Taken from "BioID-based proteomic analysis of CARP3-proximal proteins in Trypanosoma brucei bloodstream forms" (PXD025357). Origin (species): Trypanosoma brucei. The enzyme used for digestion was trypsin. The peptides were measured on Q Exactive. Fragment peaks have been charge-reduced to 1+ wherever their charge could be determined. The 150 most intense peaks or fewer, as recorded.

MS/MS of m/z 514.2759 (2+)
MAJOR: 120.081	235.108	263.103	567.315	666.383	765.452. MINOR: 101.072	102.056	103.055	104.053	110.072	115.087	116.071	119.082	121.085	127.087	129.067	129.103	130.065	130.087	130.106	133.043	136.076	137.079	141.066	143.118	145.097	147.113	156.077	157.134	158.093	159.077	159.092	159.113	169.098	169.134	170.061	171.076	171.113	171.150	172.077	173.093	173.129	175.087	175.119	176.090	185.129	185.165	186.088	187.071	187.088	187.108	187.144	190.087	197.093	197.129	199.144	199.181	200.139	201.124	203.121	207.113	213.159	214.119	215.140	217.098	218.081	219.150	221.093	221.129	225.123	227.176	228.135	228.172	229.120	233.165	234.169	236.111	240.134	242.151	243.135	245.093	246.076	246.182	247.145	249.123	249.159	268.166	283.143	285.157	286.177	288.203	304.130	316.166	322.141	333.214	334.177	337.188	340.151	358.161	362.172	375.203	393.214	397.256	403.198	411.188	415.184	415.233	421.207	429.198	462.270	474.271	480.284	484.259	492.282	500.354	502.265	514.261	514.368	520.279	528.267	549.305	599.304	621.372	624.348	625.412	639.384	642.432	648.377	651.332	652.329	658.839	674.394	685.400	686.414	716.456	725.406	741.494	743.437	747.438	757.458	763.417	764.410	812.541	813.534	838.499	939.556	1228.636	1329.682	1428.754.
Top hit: DFVVSFSVK, confident, 99%
Chemical formula: C49H74N10O14
Precursor error: -1.3 ppm
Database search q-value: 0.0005
Order not fixed by the main ion series: D1-F2
Peak assignments: a2 235.108, y6 666.383, b2 263.103, y7 765.452, immonium F 120.081, y5 567.315, y3 333.214, y1 147.113, a2 M+1 236.111, internal VV-CO 171.150, y1-H2O 129.103, b3 362.172, y4 480.284, y2 246.182, internal SFS-H2O 304.130, internal VV 199.144, y1-NH3 130.087, internal SFS 322.141, internal VSFS 421.207, immonium F M+1 121.085, internal VS 187.108, y6-H2O 648.377, b2-H2O 245.093, internal FV-CO 219.150, internal VVS-H2O 268.166, y5-H2O 549.305, internal VVS 286.177, internal VS-CO 159.113, internal VS-H2O 169.098, a3 334.177, y7-H2O 747.438, y4-H2O 462.270, internal FV 247.145, y2-H2O 228.172, y1-H2O M+1 130.106